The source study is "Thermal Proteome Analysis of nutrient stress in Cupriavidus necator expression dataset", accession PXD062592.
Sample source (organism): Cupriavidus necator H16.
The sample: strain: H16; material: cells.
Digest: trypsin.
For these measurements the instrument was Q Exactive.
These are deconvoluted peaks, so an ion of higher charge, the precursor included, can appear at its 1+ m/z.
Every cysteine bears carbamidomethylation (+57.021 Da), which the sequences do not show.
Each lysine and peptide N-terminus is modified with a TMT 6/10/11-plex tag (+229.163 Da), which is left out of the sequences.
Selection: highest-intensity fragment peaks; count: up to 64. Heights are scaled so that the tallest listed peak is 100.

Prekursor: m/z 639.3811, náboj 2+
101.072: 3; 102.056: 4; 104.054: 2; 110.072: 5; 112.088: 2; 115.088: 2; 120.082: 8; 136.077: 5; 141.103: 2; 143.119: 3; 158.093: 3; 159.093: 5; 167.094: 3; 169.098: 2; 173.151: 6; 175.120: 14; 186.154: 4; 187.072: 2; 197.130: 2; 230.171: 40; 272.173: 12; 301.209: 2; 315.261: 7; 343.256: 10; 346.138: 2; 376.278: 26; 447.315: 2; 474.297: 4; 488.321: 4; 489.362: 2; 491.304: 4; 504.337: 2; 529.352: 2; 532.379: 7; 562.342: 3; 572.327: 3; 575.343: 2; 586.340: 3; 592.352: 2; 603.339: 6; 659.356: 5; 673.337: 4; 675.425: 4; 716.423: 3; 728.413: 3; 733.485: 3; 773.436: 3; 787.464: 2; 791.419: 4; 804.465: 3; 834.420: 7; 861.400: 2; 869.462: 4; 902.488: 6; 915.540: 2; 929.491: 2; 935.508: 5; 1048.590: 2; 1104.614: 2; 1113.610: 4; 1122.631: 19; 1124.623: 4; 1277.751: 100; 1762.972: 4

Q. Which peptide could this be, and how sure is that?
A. LMELADK
Chance of being right: 0.99

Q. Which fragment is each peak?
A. 376.278 y1; 491.304 y2; 562.342 y3; 675.425 y4; 804.465 y5; 935.508 y6; 343.256 b1; 474.297 b2; 603.339 b3; 716.423 b4; 787.464 b5; 902.488 b6; 315.261 a1; 575.343 a3; 1277.751 prec; 102.056 Imm-E; 104.054 Imm-M; 230.171 cleaved tag

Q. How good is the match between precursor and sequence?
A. Theoretical m/z = 639.3806, thus error = +0.8 ppm.